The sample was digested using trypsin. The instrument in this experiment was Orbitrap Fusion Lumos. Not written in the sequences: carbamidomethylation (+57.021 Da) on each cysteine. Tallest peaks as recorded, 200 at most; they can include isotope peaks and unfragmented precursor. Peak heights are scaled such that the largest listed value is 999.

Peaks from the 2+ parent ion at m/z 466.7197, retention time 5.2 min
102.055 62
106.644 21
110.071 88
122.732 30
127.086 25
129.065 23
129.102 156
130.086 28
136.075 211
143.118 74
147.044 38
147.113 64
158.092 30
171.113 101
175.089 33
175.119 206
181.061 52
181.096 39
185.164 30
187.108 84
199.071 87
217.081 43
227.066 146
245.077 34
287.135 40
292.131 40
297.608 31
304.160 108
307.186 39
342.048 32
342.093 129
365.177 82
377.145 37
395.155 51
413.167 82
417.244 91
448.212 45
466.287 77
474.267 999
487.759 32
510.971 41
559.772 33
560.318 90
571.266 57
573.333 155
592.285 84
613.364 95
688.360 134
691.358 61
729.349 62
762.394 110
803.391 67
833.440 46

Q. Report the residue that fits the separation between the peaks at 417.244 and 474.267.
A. They sit 57.023 apart, and that matches glycine (G) (residue mass 57.021).

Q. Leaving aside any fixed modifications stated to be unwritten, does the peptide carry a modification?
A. None.

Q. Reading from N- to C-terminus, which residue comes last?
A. Arginine (R).

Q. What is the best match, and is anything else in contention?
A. EDDVGIER
Estimated confidence: confident
Competing matches: none in contention

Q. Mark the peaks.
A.
y1: 175.119
y2: 304.160
y3: 417.244
y4: 474.267
y5: 573.333
y6: 688.360
y7: 803.391
b2: 245.077
y1-NH3: 158.092
y2-NH3: 287.135
b2-H2O: 227.066
b3-H2O: 342.093
a1: 102.055
a2: 217.081
internal GI-CO: 143.118
internal GI: 171.113